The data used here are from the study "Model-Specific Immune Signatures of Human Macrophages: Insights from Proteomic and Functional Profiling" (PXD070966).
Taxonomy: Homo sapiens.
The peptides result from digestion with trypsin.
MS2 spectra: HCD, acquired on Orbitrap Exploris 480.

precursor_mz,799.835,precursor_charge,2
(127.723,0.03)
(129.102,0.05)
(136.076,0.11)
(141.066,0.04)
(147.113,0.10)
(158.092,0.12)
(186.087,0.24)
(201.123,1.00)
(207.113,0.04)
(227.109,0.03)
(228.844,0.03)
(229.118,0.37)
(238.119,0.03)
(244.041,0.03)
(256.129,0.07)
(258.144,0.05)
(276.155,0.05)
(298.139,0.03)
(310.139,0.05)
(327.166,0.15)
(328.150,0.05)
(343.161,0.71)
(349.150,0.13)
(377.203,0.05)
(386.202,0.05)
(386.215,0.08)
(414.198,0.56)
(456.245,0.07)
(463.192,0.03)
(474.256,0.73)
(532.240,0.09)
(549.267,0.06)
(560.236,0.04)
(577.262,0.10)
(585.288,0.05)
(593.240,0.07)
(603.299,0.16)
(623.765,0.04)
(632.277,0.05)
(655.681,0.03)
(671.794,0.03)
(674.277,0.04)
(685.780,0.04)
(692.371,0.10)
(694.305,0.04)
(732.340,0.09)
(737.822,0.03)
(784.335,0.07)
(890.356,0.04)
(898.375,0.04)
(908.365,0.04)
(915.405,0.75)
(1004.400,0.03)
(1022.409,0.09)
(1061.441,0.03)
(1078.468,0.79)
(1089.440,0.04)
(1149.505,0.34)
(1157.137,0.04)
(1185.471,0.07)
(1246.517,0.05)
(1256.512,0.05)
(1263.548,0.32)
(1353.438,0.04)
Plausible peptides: none found
Measured neutral mass: 1597.655 Da